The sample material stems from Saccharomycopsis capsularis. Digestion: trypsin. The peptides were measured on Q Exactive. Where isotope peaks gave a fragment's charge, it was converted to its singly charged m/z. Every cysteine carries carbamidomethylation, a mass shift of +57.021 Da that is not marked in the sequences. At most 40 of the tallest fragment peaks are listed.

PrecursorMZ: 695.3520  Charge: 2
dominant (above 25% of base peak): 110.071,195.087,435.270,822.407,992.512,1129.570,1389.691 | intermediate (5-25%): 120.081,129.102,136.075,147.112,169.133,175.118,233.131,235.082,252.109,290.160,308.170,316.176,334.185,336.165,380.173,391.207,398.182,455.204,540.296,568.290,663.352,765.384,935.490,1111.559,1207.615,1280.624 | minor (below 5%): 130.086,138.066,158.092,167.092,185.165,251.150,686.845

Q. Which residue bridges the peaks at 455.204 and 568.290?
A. The gap amounts to 113.086; the matching residue is leucine or isoleucine (L/I) at residue mass 113.084.

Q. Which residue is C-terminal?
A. R, arginine.

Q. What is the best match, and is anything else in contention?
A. {"M(ox)LHGIGGSADFLR": "99%"}

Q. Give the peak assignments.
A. 175.118 [y1] | 435.270 [y3] | 765.384 [y7] | 822.407 [y8] | 935.490 [y9] | 992.512 [y10] | 1129.570 [y11] | 398.182 [b3] | 455.204 [b4] | 568.290 [b5] | 158.092 [y1-17] | 1111.559 [y11-18] | 334.185 [b3-64] | 380.173 [b3-18] | 391.207 [b4-64] | 233.131 [a2] | 540.296 [a5] | 663.352 [precursor-64^2] | 1389.691 [precursor] | 167.092 [internal HG-28] | 195.087 [internal HG] | 251.150 [internal LH] | 308.170 [internal LHG] | 110.071 [imm(H)] | 120.081 [imm(F)]

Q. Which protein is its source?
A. Acetyl-CoA hydrolase (DASC09_051350, A0AAV5QSB4, Saccharomycopsis crataegensis), residues 387 to 399.

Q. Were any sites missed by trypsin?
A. None present.

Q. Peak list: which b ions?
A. b3, b4 and b5.

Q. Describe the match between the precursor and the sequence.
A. The m/z should be 695.3508 in theory, so the error is +1.7 ppm.